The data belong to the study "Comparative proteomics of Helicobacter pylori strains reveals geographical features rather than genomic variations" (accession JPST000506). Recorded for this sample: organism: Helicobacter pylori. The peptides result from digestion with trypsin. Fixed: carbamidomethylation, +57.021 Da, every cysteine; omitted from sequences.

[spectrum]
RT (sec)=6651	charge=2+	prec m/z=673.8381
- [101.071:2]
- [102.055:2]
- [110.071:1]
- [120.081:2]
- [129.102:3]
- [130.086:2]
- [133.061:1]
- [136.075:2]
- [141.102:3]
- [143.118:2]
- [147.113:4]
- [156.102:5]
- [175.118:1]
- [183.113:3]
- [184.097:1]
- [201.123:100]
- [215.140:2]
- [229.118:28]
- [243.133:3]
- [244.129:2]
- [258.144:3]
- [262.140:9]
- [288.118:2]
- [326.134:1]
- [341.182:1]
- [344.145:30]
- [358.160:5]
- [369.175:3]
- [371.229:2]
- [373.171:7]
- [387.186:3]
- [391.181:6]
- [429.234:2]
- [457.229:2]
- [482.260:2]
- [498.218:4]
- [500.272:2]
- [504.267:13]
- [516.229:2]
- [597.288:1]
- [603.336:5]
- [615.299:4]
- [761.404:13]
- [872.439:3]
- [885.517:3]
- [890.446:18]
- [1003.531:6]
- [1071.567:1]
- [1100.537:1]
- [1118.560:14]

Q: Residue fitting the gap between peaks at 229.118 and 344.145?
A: The peaks are 115.027 apart, matching aspartate (D) with residue mass 115.027.

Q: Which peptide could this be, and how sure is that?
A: DIDIESAVLEDK (confident)

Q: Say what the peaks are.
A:
a(2) 201.123
b(3) 344.145
b(2) 229.118
y(8) 890.446
y(10) 1118.560
y(4) 504.267
y(7) 761.404
y(2) 262.140
y(3)-H2O 373.171
y(9) 1003.531
y(3) 391.181
y(5) 603.336
int DIE 358.160
y(1) 147.113
y(1)-H2O 129.102
y(8)-H2O 872.439
int IE 243.133
int SAV 258.144
int ESAV 387.186
y(2)-H2O 244.129
int ESA 288.118
a(4) 429.234
b(4) 457.229
y(1)-NH3 130.086
immonium E 102.055
int IE-CO 215.140
int SAVL 371.229
b(3)-H2O 326.134